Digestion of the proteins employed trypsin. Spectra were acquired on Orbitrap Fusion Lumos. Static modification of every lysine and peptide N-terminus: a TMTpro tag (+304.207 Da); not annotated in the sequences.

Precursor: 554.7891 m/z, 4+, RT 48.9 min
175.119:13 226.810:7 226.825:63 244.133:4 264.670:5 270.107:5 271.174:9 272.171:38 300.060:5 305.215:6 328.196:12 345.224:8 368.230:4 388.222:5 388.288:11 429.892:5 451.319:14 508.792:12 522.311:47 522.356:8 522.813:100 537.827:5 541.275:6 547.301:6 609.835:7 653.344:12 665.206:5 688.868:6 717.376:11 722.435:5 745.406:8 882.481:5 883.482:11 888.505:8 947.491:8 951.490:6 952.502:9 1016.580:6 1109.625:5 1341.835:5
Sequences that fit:
1. RADQIQW(ox)SAGIEPGDPR: probable, 90%
Elemental formula: C89[13C]7H151N27[15N]2O31 | Matched intensity: 25% | Backbone bonds with an ion: 9 of 16 | Stretches of unproven order: R1-Q4, I5-Q6, I11-E12, P13-D15
Ion assignments: 175.119 y(1), 270.107 int(PGD), 272.171 y(2), 305.215 intact tag, 388.222 b(4)(2+), 508.792 b(6)(2+), 541.275 y(5), 609.835 b(7)(2+), 653.344 b(8)(2+), 688.868 b(9)(2+), 717.376 b(10)(2+), 1016.580 b(6)